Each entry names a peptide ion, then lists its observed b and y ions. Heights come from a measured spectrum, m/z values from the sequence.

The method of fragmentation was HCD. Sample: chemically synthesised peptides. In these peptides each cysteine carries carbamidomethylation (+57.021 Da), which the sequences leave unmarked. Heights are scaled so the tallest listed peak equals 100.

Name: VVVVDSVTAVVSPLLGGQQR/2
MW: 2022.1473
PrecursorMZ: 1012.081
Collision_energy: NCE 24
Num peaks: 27
175.12 2 y(1)
199.14 7 b(2)
298.21 14 b(3)
303.18 3 y(2)
397.28 6 b(4)
431.24 2 y(3)
488.26 5 y(4)
512.31 7 b(5)
545.28 23 y(5)
599.34 16 b(6)
658.36 9 y(6)
698.41 13 b(7)
799.46 9 b(8)
868.50 72 y(8)
870.49 29 b(9)
955.53 100 y(9)
969.56 32 b(10)
1054.60 76 y(10)
1068.63 12 b(11)
1153.67 42 y(11)
1155.66 9 b(12)
1224.71 22 y(12)
1325.75 46 y(13)
1424.82 5 y(14)
1511.85 5 y(15)
1626.88 6 y(16)
1725.95 1 y(17)

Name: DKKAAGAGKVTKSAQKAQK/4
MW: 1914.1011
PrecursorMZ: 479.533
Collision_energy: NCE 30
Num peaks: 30
147.11 13 y(1)
244.13 13 b(2)
346.21 9 y(3)
380.72 9 y(7)++
385.90 4 b(12)+++
406.25 4 y(11)+++
414.24 13 b(9)++
425.26 9 y(12)+++
443.26 4 b(4)
444.77 9 y(8)++
463.77 9 b(10)++
467.94 9 y(14)+++
474.30 9 y(4)
491.62 13 y(15)+++
495.29 17 y(9)++
514.30 9 b(5)
515.30 35 y(16)+++
544.82 35 y(10)++
558.00 100 y(17)+++
578.35 4 b(12)++
590.34 4 b(18)+++
608.87 4 y(11)++
637.38 13 y(12)++
642.36 4 b(7)
673.40 9 y(6)
699.38 9 b(8)
701.41 13 y(14)++
736.93 9 y(15)++
760.43 13 y(7)
772.45 13 y(16)++

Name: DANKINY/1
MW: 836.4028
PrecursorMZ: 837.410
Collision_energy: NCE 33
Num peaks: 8
187.07 22 b(2)
296.12 5 y(2)
301.11 36 b(3)
429.21 43 b(4)
537.30 14 y(4)
542.29 100 b(5)
651.35 4 y(5)
656.34 22 b(6)

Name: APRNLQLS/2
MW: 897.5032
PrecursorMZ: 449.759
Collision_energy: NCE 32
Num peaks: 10
106.05 11 y(1)
219.13 19 y(2)
276.67 13 b(5)++
325.20 3 b(3)
340.70 14 b(6)++
439.24 14 b(4)
552.33 31 b(5)
680.38 100 b(6)
793.47 5 b(7)
827.47 2 y(7)

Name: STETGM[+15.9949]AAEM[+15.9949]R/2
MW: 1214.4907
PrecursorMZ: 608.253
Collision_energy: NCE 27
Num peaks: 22
175.12 8 y(1)
189.09 45 b(2)
318.13 19 b(3)
322.15 22 y(2)
370.66 5 y(6)++
399.17 6 y(7)++
419.18 21 b(4)
449.69 26 y(8)++
451.20 35 y(3)
476.20 4 b(5)
514.21 31 y(9)++
522.23 50 y(4)
564.74 11 y(10)++
593.27 60 y(5)
623.23 4 b(6)
694.27 4 b(7)
740.31 29 y(6)
765.31 3 b(8)
797.33 96 y(7)
894.35 2 b(9)
898.38 100 y(8)
1027.42 45 y(9)

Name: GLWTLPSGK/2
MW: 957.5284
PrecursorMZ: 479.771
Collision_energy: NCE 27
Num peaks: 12
147.11 2 y(1)
171.11 25 b(2)
204.13 5 y(2)
291.17 6 y(3)
357.19 9 b(3)
388.22 100 y(4)
394.72 49 y(7)++
458.24 6 b(4)
501.30 39 y(5)
571.32 1 b(5)
602.35 84 y(6)
788.43 63 y(7)

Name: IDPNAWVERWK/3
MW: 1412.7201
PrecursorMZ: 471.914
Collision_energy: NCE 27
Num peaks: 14
147.11 1 y(1)
229.12 19 b(2)
333.19 1 y(2)
452.25 1 y(6)++
487.76 4 y(7)++
489.29 3 y(3)
544.79 9 y(8)++
593.31 100 y(9)++
618.34 5 y(4)
650.83 19 y(10)++
717.40 7 y(5)
903.48 6 y(6)
974.52 5 y(7)
1088.56 2 y(8)

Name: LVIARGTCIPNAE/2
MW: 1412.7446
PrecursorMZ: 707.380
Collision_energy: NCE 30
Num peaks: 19
148.06 12 y(1)
213.16 10 b(2)
219.10 8 y(2)
326.24 2 b(3)
333.14 4 y(3)
430.19 67 y(4)
436.24 2 b(8)++
492.79 2 b(9)++
541.31 2 b(10)++
543.28 3 y(5)
553.38 3 b(5)
633.85 9 b(12)++
711.45 3 b(7)
871.48 18 b(8)
984.57 100 b(9)
1017.48 2 y(9)
1088.52 5 y(10)
1195.66 7 b(11)
1201.60 10 y(11)